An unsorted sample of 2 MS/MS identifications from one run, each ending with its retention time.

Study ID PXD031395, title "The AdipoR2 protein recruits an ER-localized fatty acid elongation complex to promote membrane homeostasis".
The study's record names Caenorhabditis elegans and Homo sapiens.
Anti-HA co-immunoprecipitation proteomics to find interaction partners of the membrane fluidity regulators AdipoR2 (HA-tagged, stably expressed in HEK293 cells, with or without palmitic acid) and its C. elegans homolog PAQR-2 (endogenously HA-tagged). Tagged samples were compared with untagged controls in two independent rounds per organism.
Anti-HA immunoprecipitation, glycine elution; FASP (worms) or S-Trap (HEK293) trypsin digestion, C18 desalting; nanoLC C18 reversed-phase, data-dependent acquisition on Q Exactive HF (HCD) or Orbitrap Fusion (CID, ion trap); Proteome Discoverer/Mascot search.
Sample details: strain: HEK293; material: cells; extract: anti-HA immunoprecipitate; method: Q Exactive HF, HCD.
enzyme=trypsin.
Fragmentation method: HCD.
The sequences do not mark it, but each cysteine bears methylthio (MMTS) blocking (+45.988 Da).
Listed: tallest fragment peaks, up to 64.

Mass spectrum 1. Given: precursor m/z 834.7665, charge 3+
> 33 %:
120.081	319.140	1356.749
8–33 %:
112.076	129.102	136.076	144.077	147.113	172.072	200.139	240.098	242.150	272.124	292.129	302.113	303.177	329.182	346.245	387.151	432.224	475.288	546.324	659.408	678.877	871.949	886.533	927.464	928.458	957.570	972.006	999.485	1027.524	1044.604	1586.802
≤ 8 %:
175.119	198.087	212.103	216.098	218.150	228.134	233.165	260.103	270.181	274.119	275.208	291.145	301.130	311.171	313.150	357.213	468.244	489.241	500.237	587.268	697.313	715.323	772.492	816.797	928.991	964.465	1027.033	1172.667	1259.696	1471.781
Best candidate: NGFIQSLK(+27.99)DDPSQSANLLAEAKK (good)
Fragment assignments: immonium F 120.081 | y1-18 129.102 | a2 144.077 | y1 147.113 | b2 172.072 | int. QS-18 198.087 | int. AK 200.139 | int. QS 216.098 | int. NL 228.134 | int. IQ 242.150 | int. LK(+27.99) 270.181 | int. K(+27.99)D 272.124 | y2 275.208 | a3 291.145 | b3-18 301.130 | b3-17 302.113 | int. IQS-18 311.171 | int. PSQ 313.150 | b3 319.140 | int. IQS 329.182 | y3 346.245 | int. SLK(+27.99) 357.213 | int. K(+27.99)DD 387.151 | b4 432.224 | y4 475.288 | int. LK(+27.99)DD 500.237 | y5 546.324 | y6 659.408 | y13^2 678.877 | y7 772.492 | y16^2 871.949 | y8 886.533 | y9 957.570 | y18^2 972.006 | y19-18^2 1027.033 | y19-17^2 1027.524 | y10 1044.604 | y11 1172.667 | y12 1259.696 | y13 1356.749 | y14 1471.781 | y15 1586.802
RT (min): 42.4

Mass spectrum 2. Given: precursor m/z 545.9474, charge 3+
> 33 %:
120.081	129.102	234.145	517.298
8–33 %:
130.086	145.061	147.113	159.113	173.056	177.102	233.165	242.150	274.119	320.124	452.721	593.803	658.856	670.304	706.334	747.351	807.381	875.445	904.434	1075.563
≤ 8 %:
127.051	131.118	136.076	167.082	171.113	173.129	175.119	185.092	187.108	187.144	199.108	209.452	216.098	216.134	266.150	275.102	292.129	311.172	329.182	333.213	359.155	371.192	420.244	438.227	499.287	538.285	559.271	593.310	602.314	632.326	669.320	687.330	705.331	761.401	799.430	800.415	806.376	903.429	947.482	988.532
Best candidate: N(+0.98)GFIQSLKDDPSVSK (good)
Fragment assignments: immonium F 120.081 | y1-18 129.102 | y1-17 130.086 | a2 145.061 | y1 147.113 | int. SV-28 159.113 | int. PS-18 167.082 | b2 173.056 | int. PS 185.092 | int. SV 187.108 | int. QS 216.098 | y2-18 216.134 | y2 234.145 | int. IQ 242.150 | a3 292.129 | int. IQS-18 311.172 | b3 320.124 | int. IQS 329.182 | y3 333.213 | int. KDD 359.155 | int. PSVS 371.192 | y4 420.244 | y8^2 438.227 | y5-18 499.287 | y5 517.298 | y10^2 538.285 | y11-18^2 593.310 | y11-17^2 593.803 | y11^2 602.314 | y6 632.326 | y12^2 658.856 | y7 747.351 | y8 875.445 | y9 988.532 | y10 1075.563
RT (min): 31.0